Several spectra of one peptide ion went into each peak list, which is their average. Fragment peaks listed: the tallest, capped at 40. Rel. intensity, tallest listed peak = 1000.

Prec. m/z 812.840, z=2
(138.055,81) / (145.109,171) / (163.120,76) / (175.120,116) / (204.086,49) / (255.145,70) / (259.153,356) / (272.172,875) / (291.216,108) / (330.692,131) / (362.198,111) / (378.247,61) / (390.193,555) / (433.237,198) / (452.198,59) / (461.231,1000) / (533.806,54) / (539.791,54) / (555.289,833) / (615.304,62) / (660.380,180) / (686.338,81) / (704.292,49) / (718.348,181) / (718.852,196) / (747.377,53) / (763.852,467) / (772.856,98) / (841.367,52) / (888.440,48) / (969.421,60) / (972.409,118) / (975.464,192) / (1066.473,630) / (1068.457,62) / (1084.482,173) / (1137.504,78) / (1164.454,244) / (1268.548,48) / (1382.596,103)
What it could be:
1) [iTRAQ4plex]-NMAPGAGC[Carbamidomethyl]S[Phospho]PGEPR (confidence 0.99)
Mods: an iTRAQ 4-plex tag on the N-terminus, carbamidomethylation on C8 and phosphorylation on S9
Monoisotopic mass: 1623.6657 Da
Source protein: 182 kDa tankyrase-1-binding protein (Tnks1bp1, P58871)
Ion assignments: 175.120 -> y_1, 272.172 -> y_2, 555.289 -> y_5, 1164.454 -> y_11, 259.153 -> b_1, 390.193 -> b_2, 461.231 -> b_3, 615.304 -> b_5, 686.338 -> b_6, 255.145 -> y_2-NH3, 841.367 -> y_8-H3PO4, 969.421 -> y_10-H3PO4, 1066.473 -> y_11-H3PO4, 1137.504 -> y_12-H3PO4, 1268.548 -> y_13-H3PO4, 972.409 -> b_9-H3PO4, 362.198 -> a_2, 433.237 -> a_3, 763.852 -> precursor-H3PO4++, 145.109 -> cleaved tag

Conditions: The origin of the sample is Mus musculus. The data were collected using HCD fragmentation.